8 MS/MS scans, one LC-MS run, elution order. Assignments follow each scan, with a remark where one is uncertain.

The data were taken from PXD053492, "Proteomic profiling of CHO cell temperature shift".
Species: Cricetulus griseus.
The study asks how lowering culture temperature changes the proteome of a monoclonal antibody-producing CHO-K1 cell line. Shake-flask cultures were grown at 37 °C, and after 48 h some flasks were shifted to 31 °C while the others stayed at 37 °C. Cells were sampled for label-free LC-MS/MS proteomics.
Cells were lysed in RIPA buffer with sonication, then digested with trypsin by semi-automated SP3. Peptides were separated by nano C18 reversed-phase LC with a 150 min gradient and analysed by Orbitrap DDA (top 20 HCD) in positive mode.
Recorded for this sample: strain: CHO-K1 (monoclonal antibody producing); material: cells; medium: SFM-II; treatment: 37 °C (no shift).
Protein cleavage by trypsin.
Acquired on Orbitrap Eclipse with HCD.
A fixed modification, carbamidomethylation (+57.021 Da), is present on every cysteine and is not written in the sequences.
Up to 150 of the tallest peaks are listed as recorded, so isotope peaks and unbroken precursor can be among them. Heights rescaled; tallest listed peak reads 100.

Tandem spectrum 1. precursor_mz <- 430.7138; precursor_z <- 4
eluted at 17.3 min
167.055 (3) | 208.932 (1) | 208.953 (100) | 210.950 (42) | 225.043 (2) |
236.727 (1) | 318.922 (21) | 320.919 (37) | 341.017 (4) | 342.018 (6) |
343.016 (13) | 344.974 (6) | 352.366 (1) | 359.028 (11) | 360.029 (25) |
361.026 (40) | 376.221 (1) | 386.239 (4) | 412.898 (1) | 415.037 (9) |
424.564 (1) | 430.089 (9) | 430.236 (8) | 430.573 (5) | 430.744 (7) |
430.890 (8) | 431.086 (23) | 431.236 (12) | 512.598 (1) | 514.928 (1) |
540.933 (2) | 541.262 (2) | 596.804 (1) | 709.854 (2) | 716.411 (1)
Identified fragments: 709.854 y14^2, 540.933 y16^3, 376.221 y4
Proposed sequence: VSDDDKEKGEGALATGK
Posterior probability: 60%
Runners-up: n/a

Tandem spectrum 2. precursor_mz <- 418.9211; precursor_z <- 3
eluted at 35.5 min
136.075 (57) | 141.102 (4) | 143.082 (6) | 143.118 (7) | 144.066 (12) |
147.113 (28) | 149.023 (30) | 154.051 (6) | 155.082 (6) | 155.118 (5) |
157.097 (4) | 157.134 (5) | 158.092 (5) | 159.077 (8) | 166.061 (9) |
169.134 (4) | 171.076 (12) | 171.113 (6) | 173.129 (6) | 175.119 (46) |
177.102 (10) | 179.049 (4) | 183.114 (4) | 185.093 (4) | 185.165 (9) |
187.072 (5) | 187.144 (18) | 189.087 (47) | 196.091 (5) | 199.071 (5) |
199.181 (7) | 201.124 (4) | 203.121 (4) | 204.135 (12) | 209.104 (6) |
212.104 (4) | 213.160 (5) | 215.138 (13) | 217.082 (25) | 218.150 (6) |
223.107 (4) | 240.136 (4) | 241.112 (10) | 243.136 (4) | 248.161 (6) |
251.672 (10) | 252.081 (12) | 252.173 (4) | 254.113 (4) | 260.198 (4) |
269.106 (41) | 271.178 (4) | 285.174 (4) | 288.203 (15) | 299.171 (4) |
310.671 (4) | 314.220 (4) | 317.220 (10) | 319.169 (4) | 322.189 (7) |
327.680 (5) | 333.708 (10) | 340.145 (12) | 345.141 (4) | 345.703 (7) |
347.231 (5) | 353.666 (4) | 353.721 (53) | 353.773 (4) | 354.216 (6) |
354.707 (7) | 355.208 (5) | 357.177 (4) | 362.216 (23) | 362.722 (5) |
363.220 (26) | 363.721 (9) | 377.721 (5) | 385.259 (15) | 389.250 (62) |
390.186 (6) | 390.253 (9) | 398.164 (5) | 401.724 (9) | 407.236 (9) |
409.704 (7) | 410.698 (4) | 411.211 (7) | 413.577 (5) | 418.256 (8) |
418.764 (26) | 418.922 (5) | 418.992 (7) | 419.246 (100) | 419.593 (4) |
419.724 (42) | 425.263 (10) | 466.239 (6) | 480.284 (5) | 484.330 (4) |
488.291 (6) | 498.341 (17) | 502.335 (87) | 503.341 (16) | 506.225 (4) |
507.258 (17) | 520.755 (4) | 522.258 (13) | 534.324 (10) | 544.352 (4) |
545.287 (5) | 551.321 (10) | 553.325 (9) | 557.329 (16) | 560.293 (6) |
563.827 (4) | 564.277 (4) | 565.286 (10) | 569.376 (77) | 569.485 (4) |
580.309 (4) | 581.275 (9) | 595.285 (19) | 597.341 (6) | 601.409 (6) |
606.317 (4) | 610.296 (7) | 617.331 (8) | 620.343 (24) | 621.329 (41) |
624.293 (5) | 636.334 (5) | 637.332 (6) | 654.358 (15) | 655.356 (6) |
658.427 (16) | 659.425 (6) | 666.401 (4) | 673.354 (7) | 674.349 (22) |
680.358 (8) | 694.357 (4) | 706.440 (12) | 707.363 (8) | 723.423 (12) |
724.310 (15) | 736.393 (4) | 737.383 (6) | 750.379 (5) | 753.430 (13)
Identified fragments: 502.335 y4, 389.250 y3, 175.119 y1, 658.427 y6, 503.341 y4+i, 288.203 y2, 654.358 b7, 753.430 b8, 251.672 y4^2, 390.253 y3+i, 601.409 y5, 597.341 b6, 659.425 y6+i, 655.356 b7+i, 637.332 b7-NH3, 158.092 y1-NH3, 418.922 precursor^3, 327.680 b7^2, 580.309 b6-NH3, 736.393 b8-NH3, 319.169 b7-NH3^2, 271.178 y2-NH3, 484.330 y4-H2O, 314.220 b3, 212.104 GPG internal, 299.171 b6^2, 563.827 y11^2, 252.173 y4^2+i
Proposed sequence: KKGPGEGVLTLR
Posterior probability: 99%
Runners-up: n/a
Explained intensity: 21% | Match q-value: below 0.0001 | Stretches of unproven order: K2-G3, P4-E6

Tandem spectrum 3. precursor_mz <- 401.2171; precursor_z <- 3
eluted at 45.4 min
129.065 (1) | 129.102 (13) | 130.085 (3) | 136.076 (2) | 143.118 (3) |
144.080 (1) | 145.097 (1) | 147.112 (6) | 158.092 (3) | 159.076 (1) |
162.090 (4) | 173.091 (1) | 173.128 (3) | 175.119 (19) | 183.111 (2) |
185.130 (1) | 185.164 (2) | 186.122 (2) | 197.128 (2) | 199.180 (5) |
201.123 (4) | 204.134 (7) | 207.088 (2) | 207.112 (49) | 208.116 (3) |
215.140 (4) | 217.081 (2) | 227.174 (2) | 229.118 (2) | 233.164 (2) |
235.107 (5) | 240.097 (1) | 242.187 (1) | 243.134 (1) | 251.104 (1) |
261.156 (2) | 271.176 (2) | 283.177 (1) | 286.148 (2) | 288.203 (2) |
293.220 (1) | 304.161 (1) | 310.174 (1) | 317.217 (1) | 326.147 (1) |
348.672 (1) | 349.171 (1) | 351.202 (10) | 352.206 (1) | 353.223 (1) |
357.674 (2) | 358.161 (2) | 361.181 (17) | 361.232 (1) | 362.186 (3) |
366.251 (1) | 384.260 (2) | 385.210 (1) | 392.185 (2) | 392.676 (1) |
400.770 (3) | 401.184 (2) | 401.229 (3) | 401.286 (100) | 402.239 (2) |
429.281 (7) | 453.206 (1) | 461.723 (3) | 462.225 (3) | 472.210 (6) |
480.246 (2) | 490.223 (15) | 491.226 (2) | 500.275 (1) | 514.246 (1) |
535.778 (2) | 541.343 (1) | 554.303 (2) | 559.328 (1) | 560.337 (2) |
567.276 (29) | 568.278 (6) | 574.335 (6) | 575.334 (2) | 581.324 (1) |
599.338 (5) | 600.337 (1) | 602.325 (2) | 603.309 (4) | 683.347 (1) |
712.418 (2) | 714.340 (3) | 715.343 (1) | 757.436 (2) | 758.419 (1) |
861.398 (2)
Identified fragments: 175.119 y1, 361.181 y3, 490.223 y4, 472.210 y4-H2O, 599.338 b5, 603.309 y5, 158.092 y1-NH3, 362.186 y3+i, 714.340 y6-H2O, 491.226 y4+i, 535.778 y9-H2O^2, 358.161 y6-NH3^2, 357.674 y6-H2O^2, 712.418 b6, 861.398 y7, 286.148 y2-H2O, 242.187 b2, 715.343 y6-H2O+i, 304.161 y2, 600.337 b5+i, 581.324 b5-H2O
Proposed sequence: LKVEELEGER
Posterior probability: 99%
Runners-up: n/a
Explained intensity: 21% | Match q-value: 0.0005 | Stretches of unproven order: L1-K2

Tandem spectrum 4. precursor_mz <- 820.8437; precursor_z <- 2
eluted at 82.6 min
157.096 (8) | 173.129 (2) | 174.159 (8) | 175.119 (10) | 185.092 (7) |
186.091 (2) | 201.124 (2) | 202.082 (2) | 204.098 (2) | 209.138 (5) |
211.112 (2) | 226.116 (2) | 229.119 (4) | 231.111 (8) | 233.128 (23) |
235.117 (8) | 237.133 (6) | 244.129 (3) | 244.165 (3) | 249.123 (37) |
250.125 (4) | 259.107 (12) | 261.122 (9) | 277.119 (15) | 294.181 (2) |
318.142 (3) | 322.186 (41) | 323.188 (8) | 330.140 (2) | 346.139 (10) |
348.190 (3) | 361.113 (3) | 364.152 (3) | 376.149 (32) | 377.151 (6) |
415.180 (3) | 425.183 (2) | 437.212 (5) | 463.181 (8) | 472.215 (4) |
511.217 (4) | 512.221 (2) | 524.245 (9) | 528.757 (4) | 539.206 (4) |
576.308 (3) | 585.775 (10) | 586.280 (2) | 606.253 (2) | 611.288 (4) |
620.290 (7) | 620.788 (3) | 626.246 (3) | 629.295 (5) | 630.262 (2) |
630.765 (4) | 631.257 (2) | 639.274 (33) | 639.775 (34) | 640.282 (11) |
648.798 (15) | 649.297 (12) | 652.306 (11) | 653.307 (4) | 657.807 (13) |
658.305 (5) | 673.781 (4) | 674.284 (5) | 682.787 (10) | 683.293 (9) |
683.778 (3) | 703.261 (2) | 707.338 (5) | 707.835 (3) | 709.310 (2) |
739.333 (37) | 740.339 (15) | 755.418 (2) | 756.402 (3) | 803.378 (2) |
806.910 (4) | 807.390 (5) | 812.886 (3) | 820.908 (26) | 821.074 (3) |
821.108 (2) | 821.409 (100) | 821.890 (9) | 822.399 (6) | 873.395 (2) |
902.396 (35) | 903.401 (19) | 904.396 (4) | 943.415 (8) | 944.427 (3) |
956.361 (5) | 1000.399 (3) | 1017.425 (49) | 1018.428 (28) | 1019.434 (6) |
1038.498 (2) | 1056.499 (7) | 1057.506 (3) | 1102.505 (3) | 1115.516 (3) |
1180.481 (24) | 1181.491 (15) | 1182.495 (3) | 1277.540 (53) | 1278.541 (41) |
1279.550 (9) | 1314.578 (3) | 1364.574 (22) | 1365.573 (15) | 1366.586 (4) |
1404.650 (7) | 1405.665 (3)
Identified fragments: 1277.540 y10, 1017.425 y8, 1278.541 y10+i, 322.186 y2, 739.333 y6, 249.123 a2, 902.396 y7, 639.775 y10^2+i, 639.274 y10^2, 376.149 PYD internal, 1018.428 y8+i, 1180.481 y9, 233.128 PY-CO internal, 1364.574 y11, 903.401 y7+i, 277.119 b2, 1181.491 y9+i, 740.339 y6+i, 1365.573 y11+i, 259.107 b2-H2O, 652.306 y5, 640.282 y10^2+2i, 175.119 y1, 682.787 y11^2, 346.139 b3-H2O, 683.293 y11^2+i, 524.245 y4, 261.122 PY internal, 1279.550 y10+2i, 463.181 SPYD internal, 157.096 SP-CO internal, 323.188 y2+i, 185.092 SP internal, 377.151 PYD internal+i, 1019.434 y8+2i, 674.284 y11-NH3^2, 437.212 y3, 250.125 a2+i, 1366.586 y11+2i, 630.765 y10-NH3^2, 653.307 y5+i, 673.781 y11-H2O^2, 364.152 b3, 626.246 PYDYS internal, 1182.495 y9+2i, 1000.399 y8-NH3, 606.253 b5-H2O, 630.262 y10-H2O^2
Proposed sequence: EFSPYDYSQSDFR
Posterior probability: 99%
Runners-up: n/a
Explained intensity: 65% | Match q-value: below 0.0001 | Stretches of unproven order: E1-F2

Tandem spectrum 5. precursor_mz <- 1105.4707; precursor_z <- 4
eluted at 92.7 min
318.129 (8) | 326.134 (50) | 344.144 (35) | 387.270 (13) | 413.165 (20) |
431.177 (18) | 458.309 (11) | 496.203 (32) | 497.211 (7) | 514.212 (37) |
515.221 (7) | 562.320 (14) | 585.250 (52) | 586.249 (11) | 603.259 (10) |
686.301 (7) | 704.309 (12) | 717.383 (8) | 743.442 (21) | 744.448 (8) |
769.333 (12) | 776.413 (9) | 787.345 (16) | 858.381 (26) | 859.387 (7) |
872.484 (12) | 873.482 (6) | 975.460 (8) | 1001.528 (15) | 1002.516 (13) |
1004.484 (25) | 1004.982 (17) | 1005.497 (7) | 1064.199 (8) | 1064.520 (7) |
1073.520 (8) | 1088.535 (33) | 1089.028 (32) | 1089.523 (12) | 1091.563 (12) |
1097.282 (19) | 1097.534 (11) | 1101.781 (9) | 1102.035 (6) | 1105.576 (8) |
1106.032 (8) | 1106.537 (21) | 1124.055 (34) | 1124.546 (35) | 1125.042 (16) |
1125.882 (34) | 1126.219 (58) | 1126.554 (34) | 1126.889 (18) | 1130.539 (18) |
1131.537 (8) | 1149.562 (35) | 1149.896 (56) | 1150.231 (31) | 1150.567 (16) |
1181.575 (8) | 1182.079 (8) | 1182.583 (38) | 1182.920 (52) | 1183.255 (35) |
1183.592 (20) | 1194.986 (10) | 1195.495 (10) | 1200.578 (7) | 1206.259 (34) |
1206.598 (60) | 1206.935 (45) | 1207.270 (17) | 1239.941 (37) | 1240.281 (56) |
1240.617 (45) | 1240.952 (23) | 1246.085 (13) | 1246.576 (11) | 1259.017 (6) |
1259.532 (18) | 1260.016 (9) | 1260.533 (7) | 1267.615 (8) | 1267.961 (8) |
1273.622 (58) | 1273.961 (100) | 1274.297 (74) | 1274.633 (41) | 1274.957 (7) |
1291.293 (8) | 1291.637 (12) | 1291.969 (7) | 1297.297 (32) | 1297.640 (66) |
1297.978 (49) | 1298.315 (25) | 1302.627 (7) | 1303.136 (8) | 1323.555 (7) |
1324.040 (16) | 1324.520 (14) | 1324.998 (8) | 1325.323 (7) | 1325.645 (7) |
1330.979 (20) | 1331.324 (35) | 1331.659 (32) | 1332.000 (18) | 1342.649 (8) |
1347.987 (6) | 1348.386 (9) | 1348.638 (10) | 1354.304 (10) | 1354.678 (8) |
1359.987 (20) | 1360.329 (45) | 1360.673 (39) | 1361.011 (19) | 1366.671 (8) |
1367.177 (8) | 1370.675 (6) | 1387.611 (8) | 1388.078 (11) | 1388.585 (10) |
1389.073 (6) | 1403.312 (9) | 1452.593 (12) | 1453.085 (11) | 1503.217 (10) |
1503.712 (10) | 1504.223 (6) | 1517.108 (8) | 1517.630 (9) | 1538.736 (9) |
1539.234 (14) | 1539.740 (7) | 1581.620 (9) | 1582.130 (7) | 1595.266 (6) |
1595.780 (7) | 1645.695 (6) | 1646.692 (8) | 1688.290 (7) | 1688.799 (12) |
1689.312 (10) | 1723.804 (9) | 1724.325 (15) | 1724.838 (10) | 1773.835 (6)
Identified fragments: 743.442 y7, 1001.528 y9, 387.270 y3, 872.484 y8, 458.309 y4, 744.448 y7+i, 1387.611 y23^2, 1646.692 b14+i, 1323.555 b22^2, 1259.017 b21^2, 1773.835 y15, 1645.695 b14, 873.482 y8+i
Proposed sequence: KLAEEEDLFESCGHPEEEEEEEQEEEQEEEGDLALVR
Posterior probability: 90%
Runners-up: n/a
Explained intensity: 5% | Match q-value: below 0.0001 | Stretches of unproven order: K1-H14, P15-E21, Q23-E28, G31-L33, L35-R37

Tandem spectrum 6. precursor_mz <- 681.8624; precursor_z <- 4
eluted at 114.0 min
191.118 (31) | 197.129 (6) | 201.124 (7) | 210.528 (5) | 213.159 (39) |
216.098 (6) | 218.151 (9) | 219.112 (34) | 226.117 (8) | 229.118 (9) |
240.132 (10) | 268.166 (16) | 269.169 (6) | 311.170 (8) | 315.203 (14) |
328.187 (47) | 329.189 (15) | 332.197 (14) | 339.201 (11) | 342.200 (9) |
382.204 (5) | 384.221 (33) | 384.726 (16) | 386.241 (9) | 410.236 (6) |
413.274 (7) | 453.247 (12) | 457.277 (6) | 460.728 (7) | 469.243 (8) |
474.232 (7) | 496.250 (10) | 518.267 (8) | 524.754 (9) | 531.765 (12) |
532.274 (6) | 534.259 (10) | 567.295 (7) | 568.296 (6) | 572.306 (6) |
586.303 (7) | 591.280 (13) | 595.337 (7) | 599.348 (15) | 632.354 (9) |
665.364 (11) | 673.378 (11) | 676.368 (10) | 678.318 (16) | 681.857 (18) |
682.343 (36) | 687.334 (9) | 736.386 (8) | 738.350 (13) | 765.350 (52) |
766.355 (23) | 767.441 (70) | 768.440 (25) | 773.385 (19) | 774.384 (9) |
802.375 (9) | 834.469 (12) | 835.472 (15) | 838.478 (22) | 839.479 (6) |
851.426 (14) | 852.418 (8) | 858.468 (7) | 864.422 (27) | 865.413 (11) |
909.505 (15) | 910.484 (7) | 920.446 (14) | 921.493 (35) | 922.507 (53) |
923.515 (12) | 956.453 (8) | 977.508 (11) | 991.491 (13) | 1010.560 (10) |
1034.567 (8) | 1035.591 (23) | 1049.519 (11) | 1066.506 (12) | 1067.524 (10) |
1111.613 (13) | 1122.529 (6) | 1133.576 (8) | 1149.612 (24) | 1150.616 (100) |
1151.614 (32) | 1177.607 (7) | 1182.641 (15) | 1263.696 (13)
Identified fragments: 767.441 y9, 219.112 b2, 384.221 y9^2, 191.118 a2, 768.440 y9+i, 838.478 y10, 773.385 b8, 268.166 APV internal, 384.726 y9^2+i, 1182.641 y14, 599.348 y7, 909.505 y11, 920.446 b9, 315.203 y3, 332.197 b3, 1111.613 y13, 991.491 b10, 453.247 PAAAAA internal, 339.201 AAPV internal, 240.132 AAP internal, 1010.560 y12, 774.384 b8+i, 218.151 y2, 386.241 y4, 518.267 b5, 1133.576 b12, 311.170 AAAP internal, 201.124 y2-NH3, 474.232 PSAFA internal, 858.468 y21-H2O^2, 839.479 y10+i, 457.277 y5, 269.169 APV internal+i
Proposed sequence: AFLADPSAFAAAAPVAAATTAAPAAAAAPAK
Posterior probability: 99%
Runners-up: n/a
Explained intensity: 35% | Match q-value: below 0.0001 | Stretches of unproven order: A1-F2, A4-D5, P6-A8, A13-A17, P23-A24, A30-K31

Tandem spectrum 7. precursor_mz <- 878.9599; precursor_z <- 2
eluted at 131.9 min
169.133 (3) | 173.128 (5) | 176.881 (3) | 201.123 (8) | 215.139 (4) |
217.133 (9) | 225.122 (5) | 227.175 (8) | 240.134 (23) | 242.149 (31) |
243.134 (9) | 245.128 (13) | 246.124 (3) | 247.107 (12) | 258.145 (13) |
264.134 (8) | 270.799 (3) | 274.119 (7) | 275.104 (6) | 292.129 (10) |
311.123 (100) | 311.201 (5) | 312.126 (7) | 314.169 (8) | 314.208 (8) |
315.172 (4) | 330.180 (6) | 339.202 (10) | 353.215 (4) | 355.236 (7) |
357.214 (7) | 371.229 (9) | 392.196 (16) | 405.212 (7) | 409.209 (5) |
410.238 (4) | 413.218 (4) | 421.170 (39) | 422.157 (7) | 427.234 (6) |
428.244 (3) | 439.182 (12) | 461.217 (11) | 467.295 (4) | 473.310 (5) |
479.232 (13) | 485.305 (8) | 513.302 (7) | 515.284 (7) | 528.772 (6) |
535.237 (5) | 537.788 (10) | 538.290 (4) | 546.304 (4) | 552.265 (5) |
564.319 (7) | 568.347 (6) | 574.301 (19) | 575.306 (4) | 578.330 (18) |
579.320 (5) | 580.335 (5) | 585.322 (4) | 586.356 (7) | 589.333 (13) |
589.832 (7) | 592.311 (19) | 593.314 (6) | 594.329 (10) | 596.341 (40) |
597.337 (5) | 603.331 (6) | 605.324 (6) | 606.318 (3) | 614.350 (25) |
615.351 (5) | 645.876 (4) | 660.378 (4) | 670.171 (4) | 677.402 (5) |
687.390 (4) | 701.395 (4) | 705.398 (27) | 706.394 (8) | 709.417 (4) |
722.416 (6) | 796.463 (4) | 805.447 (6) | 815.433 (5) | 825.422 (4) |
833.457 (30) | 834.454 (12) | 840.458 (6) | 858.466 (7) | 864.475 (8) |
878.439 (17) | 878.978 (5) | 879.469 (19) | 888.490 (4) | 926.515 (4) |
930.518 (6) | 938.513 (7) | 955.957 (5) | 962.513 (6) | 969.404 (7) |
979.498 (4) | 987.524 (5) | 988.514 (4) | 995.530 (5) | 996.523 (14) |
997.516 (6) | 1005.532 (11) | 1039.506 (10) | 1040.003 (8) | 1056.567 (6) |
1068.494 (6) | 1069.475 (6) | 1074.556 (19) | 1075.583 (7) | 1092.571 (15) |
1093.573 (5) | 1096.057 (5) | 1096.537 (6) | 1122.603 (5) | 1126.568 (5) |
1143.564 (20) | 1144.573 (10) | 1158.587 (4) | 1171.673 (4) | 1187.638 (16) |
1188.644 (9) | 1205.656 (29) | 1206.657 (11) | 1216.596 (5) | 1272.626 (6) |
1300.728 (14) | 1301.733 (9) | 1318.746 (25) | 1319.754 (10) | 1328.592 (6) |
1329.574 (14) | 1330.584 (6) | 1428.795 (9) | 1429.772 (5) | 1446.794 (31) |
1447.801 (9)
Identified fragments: 311.123 y2, 596.341 b6-H2O, 421.170 y3-H2O, 242.149 LQ internal, 1446.794 b13, 1205.656 b11, 705.398 PFFSLL internal, 614.350 b6, 1318.746 b12, 240.134 b2-H2O, 1143.564 y9, 1074.556 b10-H2O, 592.311 PFFSL internal, 1187.638 b11-H2O, 392.196 PFF internal, 1092.571 b10, 1300.728 b12-H2O, 479.232 PFFS internal, 245.128 PF internal, 258.145 b2, 439.182 y3, 1005.532 b9, 1206.657 b11+i, 292.129 QY internal, 537.788 b10-H2O^2, 1144.573 y9+i, 594.329 b11-H2O^2, 1319.754 b12+i, 1447.801 b13+i, 371.229 b3, 1188.644 b11-H2O+i, 1428.795 b13-H2O, 1301.733 b12-H2O+i, 217.133 PF-CO internal, 201.123 SL internal, 264.134 QY-CO internal, 314.208 SLL internal, 227.175 LL internal, 355.236 LLQ internal, 422.157 y3-NH3, 357.214 LGSV internal, 858.466 b8, 405.212 LQY internal, 586.356 a6, 515.284 b5, 312.126 y2+i, 593.314 PFFSL internal+i, 840.458 b8-H2O, 603.331 b11^2, 1093.573 b10+i, 552.265 y4, 535.237 y4-NH3, 987.524 b9-H2O, 1429.772 b13-NH3, 615.351 b6+i, 173.128 SL-CO internal, 988.514 b9-NH3, 538.290 b10-H2O^2+i, 353.215 b3-H2O, 410.238 b4-H2O, 428.244 b4
Proposed sequence: EKLGSVPFFSLLQYE
Posterior probability: 99%
Runners-up: n/a
Explained intensity: 59% | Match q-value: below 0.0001 | Stretches of unproven order: E1-K2, P7-F8, Y14-E15

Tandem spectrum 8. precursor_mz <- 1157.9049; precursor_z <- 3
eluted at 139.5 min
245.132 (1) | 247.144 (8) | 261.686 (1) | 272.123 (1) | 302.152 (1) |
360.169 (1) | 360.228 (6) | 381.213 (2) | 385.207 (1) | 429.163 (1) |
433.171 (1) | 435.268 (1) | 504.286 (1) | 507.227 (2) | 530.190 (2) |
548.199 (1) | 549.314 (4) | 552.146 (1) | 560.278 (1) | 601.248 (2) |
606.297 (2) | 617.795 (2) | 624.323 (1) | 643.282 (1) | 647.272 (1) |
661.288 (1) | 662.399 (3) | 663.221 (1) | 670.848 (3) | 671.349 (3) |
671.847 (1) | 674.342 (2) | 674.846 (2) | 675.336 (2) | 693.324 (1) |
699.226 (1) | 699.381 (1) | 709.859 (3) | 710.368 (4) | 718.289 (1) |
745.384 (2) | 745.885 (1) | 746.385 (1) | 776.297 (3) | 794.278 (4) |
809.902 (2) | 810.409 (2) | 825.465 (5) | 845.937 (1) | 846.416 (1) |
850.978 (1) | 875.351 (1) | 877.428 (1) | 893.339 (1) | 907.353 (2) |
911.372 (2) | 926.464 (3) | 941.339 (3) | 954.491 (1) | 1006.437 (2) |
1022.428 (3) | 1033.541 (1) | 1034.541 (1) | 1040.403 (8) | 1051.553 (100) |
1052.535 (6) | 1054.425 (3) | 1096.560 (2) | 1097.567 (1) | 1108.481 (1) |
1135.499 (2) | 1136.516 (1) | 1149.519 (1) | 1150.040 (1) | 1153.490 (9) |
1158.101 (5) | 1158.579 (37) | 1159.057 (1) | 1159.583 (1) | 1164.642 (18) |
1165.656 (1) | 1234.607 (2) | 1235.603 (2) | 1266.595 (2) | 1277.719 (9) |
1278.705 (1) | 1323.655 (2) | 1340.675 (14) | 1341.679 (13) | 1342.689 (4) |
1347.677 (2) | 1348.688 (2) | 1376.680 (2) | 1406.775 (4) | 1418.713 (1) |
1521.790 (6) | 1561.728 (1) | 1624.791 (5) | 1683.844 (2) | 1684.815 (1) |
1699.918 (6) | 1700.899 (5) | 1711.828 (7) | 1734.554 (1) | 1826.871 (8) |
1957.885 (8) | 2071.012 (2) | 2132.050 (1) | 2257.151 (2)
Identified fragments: 1340.675 y13, 1341.679 y13+i, 1342.689 y13+2i, 926.464 y9, 671.349 y13^2+i, 709.859 b13^2, 670.848 y13^2, 1096.560 y11, 810.409 b15^2+i, 1683.844 y16, 1235.603 b11+i, 381.213 y3, 1348.688 b12+i, 809.902 b15^2, 1234.607 b11, 674.846 b12^2+i, 674.342 b12^2, 745.384 b14^2, 617.795 b11^2, 1347.677 b12, 1323.655 y13-NH3, 624.323 y6, 745.885 b14^2+i, 2132.050 b20, 671.847 y13^2+2i, 1418.713 b13, 1097.567 y11+i, 718.289 b7, 746.385 b14^2+2i
Proposed sequence: DVESDTAKQFLLAAEAVDDIPFGITSNSGVFSK
Posterior probability: 90%
Runners-up: n/a
Explained intensity: 18% | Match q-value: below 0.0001 | Stretches of unproven order: D1-A7, K8-L11, A16-V17, D18-I20, P21-F22, G23-I24, T25-N27, S28-V30, F31-K33